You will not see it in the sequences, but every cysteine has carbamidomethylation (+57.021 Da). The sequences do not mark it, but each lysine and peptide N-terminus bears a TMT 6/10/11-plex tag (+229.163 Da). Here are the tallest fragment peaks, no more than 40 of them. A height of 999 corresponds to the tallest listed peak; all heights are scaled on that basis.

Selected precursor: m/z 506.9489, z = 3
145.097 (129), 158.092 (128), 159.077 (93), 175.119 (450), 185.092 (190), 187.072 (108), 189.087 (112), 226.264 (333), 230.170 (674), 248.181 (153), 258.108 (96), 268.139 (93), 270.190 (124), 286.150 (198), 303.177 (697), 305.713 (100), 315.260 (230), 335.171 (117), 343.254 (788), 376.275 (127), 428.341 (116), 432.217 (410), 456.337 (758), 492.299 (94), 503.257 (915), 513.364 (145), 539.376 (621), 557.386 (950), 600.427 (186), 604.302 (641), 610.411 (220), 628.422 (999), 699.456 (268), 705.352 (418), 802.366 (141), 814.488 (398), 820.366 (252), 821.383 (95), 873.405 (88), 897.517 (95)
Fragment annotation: 175.119 y1 | 303.177 y2 | 432.217 y3 | 503.257 y4 | 604.302 y5 | 705.352 y6 | 343.254 b1 | 456.337 b2 | 557.386 b3 | 628.422 b4 | 699.456 b5 | 814.488 b6 | 158.092 y1-NH3 | 286.150 y2-NH3 | 802.366 y7-H2O | 873.405 y8-H2O | 539.376 b3-H2O | 610.411 b4-H2O | 897.517 b7-H2O | 315.260 a1 | 428.341 a2 | 600.427 a4 | 159.077 internal AD-CO | 187.072 internal AD | 258.108 internal EQ | 230.170 tag ion
Match: LITAADTTAEQR
Probability: 99%
Modified residues: only the fixed ones
Formula: C61[13C]4H112N17[15N]O23
Calculated monoisotopic mass: 1517.8252 Da
Share of listed intensity explained: 84%
Bond coverage: 11 of 11
Protein match: DNA methyltransferase 1-associated protein 1 (DMAP1, Q9NPF5)
Position in protein: 271-282
Measured neutral mass: 1517.825 Da

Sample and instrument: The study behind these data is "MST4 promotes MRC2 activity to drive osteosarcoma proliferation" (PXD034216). The sample material stems from Homo sapiens. Recorded for this sample: strain: SaOS-2; material: osteosarcoma cells; tmt mix: MST4 overexpression and empty vector control, three replicates each. The peptides result from digestion with trypsin. Peptides were fragmented with HCD and the spectra were recorded on Orbitrap Fusion.